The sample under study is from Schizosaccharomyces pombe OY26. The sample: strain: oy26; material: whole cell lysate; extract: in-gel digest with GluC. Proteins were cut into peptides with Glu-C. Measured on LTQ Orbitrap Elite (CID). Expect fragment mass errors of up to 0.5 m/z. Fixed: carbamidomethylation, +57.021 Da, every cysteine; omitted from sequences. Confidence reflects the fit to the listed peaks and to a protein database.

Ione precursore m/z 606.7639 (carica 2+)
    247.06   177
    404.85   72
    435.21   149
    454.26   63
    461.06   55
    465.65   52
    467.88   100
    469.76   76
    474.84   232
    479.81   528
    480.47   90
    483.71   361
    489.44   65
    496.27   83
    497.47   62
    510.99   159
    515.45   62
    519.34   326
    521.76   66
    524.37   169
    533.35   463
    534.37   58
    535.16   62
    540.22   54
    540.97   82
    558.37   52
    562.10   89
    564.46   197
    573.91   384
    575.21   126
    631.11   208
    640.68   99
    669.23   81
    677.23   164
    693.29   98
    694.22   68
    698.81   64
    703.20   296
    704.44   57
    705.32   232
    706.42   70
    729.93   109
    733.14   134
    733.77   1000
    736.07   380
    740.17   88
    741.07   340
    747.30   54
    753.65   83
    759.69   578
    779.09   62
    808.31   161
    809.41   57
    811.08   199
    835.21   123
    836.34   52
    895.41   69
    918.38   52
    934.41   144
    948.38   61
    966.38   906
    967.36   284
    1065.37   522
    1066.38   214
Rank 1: MFREEDSAVE
Match probability: 99%
Modified residues: none; Calculated monoisotopic mass: 1211.5129 Da; Error: +0.3 ppm; Cleavages seen: 7 of 9; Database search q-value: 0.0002; From protein: Uncharacterized J domain-containing protein C4H3.01 (SPAC4H3.01, Q10209); Residues: 113-122; Precursor neutral mass: 1211.513 Da
Labelled peaks: 966.38 (b8) | 1065.37 (b9) | 533.35 (b9^2+) | 483.71 (b8^2+) | 967.36 (b8 isotope) | 1066.38 (b9 isotope) | 247.06 (y2) | 808.31 (b6) | 435.21 (b3) | 934.41 (y8) | 467.88 (y8^2+) | 693.29 (b5) | 895.41 (b7) | 948.38 (b8-18) | 809.41 (b6 isotope)